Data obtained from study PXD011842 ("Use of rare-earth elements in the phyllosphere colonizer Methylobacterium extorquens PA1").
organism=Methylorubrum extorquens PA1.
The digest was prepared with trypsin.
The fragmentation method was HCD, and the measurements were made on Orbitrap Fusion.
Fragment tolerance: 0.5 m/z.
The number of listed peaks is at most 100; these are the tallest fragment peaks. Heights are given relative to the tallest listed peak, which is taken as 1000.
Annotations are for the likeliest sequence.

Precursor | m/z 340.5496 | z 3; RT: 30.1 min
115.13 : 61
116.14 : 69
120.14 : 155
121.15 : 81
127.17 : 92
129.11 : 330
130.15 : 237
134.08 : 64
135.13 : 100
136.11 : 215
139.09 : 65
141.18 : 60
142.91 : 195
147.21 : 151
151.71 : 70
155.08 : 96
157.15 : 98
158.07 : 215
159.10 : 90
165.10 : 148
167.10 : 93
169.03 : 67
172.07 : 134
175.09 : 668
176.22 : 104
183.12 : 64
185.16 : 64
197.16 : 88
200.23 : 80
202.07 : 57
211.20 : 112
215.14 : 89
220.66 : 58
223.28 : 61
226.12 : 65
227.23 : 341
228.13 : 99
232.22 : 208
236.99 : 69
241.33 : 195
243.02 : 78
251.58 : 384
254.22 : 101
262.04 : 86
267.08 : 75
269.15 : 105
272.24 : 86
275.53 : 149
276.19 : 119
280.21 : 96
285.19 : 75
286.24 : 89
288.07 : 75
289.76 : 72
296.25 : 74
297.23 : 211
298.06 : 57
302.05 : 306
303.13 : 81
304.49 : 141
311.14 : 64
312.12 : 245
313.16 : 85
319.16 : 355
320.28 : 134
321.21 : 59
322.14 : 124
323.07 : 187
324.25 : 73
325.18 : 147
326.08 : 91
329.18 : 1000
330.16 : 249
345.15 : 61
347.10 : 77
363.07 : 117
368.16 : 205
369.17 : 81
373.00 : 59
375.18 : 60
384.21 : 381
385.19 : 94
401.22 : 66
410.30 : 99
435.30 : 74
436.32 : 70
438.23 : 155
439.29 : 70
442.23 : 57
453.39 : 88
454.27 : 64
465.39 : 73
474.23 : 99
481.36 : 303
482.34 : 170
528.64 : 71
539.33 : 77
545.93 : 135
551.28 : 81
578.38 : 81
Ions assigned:
175.09,y1 +R
329.18,y3 +PG
442.23,y4 +L
539.33,y5 +P
319.16,y6++ +P
375.18,y7++ +L
200.23,b2 +AK
384.21,b4 +AL
481.36,b5 +P
241.33,b5++
578.38,b6 +P
158.07,y1-NH3
215.14,y2-NH3
312.12,y3-NH3
183.12,b2-NH3
385.19,b4 iso1
Best hit: AKALPPLPGR (confident, 99%)
Theoretical neutral mass: 1018.6287 Da | Matched intensity: 29% | Bond coverage: 7 of 9 | Taxon: Methylorubrum extorquens